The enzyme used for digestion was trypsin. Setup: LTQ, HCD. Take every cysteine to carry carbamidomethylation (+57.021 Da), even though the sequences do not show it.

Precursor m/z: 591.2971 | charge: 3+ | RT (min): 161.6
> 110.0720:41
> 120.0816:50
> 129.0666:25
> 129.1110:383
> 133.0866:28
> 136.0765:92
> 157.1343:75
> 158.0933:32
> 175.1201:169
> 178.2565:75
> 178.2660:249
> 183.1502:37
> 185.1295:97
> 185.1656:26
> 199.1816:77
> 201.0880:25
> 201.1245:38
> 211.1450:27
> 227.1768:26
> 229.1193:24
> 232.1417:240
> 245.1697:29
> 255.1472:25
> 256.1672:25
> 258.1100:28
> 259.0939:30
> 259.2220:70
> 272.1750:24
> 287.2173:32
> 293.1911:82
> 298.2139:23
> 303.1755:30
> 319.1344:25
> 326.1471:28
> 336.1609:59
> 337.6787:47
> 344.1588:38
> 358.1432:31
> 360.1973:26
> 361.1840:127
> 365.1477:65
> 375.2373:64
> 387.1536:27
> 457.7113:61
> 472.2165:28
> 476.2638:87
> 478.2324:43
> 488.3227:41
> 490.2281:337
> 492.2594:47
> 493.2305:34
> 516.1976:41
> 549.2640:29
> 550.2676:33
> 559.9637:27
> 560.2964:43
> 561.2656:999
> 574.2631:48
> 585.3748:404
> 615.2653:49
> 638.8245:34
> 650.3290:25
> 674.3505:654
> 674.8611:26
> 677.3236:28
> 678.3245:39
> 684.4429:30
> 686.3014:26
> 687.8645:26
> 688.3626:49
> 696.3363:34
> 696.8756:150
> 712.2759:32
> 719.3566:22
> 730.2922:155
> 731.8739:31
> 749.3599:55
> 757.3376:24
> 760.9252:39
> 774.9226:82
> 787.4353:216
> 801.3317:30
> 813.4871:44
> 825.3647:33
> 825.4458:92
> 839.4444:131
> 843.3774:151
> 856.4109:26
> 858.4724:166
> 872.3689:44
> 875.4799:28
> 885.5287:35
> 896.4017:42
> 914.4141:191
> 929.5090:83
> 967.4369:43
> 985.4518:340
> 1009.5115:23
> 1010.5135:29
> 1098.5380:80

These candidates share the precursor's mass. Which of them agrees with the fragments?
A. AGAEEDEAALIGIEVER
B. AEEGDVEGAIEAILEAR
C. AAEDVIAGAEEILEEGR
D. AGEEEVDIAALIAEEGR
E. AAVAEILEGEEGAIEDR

The answer is D, AGEEEVDIAALIAEEGR. Matched b and y ions per candidate: 2 for A, 4 for B, 5 for C, 20 for D and 1 for E.

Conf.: very high
Peak labels:
- 129.07: b2
- 157.13: IA-28 internal
- 158.09: y1-17
- 175.12: y1
- 185.13: IA internal
- 199.18: LI-28 internal
- 201.09: AE internal
- 201.12: EV-28 internal
- 227.18: LI internal
- 229.12: EV internal
- 232.14: y2
- 256.17: IAA internal
- 258.11: b3
- 259.09: EE internal
- 298.21: ALI internal
- 337.68: y6^2
- 344.16: y3-17
- 361.18: y3
- 387.15: b4
- 472.22: y4-18
- 490.23: y4
- 516.20: b5
- 561.27: y5
- 615.27: b6
- 674.35: y6
- 712.28: b7-18
- 730.29: b7
- 787.44: y7
- 825.36: b8-18
- 843.38: b8
- 858.47: y8
- 896.40: b9-18
- 914.41: b9
- 929.51: y9
- 967.44: b10-18
- 985.45: b10
- 1098.54: b11